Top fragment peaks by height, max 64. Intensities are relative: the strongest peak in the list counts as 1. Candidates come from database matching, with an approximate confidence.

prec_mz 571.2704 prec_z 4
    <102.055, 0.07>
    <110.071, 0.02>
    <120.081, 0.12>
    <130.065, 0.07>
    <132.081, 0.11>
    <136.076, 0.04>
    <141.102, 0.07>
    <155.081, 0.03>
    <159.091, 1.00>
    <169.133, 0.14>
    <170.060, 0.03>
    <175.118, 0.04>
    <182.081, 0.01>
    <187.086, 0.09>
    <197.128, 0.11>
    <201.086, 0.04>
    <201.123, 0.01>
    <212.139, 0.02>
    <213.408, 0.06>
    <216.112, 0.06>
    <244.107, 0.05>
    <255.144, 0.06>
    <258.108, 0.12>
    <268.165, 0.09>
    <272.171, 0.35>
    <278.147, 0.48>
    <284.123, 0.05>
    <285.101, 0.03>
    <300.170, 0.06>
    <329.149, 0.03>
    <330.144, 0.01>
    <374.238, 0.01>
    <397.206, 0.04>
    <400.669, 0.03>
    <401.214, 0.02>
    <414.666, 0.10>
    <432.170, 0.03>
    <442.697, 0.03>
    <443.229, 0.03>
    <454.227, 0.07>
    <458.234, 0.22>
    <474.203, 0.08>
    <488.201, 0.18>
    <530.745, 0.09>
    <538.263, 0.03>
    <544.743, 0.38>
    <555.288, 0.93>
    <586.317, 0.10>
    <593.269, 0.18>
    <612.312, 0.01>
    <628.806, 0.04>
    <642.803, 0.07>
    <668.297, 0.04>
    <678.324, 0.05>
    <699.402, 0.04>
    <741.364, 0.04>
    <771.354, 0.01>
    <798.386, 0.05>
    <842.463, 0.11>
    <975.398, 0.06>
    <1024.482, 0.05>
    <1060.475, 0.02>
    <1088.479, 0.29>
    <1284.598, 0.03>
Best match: M(ox)HFVHC(cam)FLPVAEGWPGEPR
Est. probability: 99%
Modifications: oxidation on M1 and carbamidomethylation on C6 | Precursor mass error: -1.6 ppm | Intensity explained: 83% | Bond coverage: 16 of 18 | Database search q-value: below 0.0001 | Source protein: Unconventional myosin-XVIIIa (Myo18a, Q9JMH9) | Location: 1037-1055 | Precursor neutral mass: 2281.052 Da
Matched peaks:
E immonium 102.055
H immonium 110.071
F immonium 120.081
int(PG) 155.081
W immonium 159.091
int(PV-CO) 169.133
y1 175.118
int(PV) 197.128
int(AE) 201.086
int(GW-CO) 216.112
int(GW) 244.107
y2-NH3 255.144
int(AEG) 258.108
int(PVA) 268.165
y2 272.171
y5++ 278.147
int(PGE) 284.123
b2 285.101
int(PVAE) 397.206
y3 401.214
b6++ 414.666
b3 432.170
int(PVAEG) 454.227
y4 458.234
b7++ 488.201
y5-NH3 538.263
b8++ 544.743
y5 555.288
b9++ 593.269
b10++ 642.803
b5 668.297
b11++ 678.324
y6 741.364
b13++ 771.354
y7 798.386
b7 975.398
b8-CH4SO 1024.482
b8 1088.479
b10 1284.598

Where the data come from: The sample comes from Mus musculus. The sample: material: brain lysate; extract: RNA pulldown eluate (biotin elution). Cleaved with trypsin. Spectra were acquired on Q Exactive HF.